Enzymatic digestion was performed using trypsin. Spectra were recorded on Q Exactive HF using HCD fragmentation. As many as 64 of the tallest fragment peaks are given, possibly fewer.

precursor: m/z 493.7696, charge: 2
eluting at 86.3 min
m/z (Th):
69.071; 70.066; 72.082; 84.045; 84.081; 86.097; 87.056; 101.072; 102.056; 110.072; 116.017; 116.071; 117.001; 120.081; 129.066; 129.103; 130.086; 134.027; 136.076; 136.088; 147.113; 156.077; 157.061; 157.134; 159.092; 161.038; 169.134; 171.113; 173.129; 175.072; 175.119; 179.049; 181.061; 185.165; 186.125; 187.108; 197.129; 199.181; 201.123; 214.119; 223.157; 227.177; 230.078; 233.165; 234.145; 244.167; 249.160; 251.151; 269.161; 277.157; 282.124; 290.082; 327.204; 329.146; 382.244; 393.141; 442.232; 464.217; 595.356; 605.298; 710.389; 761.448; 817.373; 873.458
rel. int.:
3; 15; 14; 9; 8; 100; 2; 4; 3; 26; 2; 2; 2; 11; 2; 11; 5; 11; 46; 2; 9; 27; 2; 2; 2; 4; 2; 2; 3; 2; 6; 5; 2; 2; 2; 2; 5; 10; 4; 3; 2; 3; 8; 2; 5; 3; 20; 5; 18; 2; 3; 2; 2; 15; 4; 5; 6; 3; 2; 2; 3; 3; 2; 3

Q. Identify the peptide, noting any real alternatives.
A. IYDNVILH
Certainty: very strong

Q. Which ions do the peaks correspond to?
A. 86.097 [imm. L/I] | 136.076 [imm. Y] | 156.077 [y1] | 110.072 [imm. H] | 249.160 [a2] | 269.161 [y2] | 329.146 [int. DNV] | 72.082 [imm. V] | 199.181 [int. IL-CO] | 230.078 [int. DN] | 442.232 [int. DNVI] | 251.151 [y2-H2O] | 393.141 [int. YDN] | 382.244 [y3] | 214.119 [int. NV] | 873.458 [y7] | 710.389 [y6] | 227.177 [int. IL] | 277.157 [b2] | 327.204 [int. NVI] | 87.056 [imm. N] | 595.356 [y5] | 186.125 [int. NV-CO] | 605.298 [b5]

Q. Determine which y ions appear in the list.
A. y1, y2, y3, y5, y6 and y7.

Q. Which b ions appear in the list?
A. b2 and b5.

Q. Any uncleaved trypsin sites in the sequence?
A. None.